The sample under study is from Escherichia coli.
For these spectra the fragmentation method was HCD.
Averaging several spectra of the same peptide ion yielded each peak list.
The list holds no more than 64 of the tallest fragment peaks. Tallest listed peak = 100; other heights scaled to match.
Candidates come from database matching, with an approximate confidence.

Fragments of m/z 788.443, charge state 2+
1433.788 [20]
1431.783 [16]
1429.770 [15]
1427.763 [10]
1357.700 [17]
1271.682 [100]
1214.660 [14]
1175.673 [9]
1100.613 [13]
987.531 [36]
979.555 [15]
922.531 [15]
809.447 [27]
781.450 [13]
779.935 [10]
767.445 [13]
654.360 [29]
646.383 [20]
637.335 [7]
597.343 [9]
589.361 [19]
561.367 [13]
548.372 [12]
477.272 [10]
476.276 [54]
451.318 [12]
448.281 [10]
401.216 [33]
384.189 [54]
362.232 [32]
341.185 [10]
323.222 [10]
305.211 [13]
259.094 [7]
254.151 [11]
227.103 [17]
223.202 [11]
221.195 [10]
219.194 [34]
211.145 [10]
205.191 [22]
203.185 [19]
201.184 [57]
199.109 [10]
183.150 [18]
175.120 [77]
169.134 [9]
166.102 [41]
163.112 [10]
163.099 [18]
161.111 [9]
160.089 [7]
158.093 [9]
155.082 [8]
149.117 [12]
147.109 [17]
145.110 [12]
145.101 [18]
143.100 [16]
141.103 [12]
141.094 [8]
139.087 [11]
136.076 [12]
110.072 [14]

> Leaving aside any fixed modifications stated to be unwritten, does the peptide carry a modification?
Yes. What should be reported: an iTRAQ 8-plex tag on the N-terminus.

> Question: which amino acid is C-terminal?
R (arginine).

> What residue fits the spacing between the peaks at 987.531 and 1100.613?
Measured gap 113.082 versus residue mass 113.084: a match to leucine or isoleucine (L/I).

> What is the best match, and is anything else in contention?
  [iTRAQ8plex]-GNIGYIGPVPER (confidence 0.99)

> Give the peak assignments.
[(175.120, "y1"), (384.189, "y3-NH3"), (476.276, "b2"), (987.531, "y9"), (401.216, "y3"), (362.232, "b1"), (654.360, "y6"), (809.447, "b5"), (646.383, "b4"), (589.361, "b3"), (227.103, "int(PE)"), (979.555, "b7"), (922.531, "b6"), (1214.660, "y11"), (561.367, "a3"), (767.445, "y7"), (305.211, "tag ion"), (1100.613, "y10"), (781.450, "a5"), (136.076, "immonium Y"), (254.151, "int(GPV)"), (477.272, "b2 iso1"), (448.281, "a2"), (779.935, "prec-NH3^2"), (199.109, "int(PE-CO)"), (158.093, "y1-NH3"), (597.343, "y5"), (1175.673, "b9"), (155.082, "int(GP)"), (637.335, "y6-NH3")]

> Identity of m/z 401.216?
The ion y3 accounts for m/z 401.216: the last 3 residues (PER), charge 1+.

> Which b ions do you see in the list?
b1, b2, b3, b4, b5, b6, b7 and b9.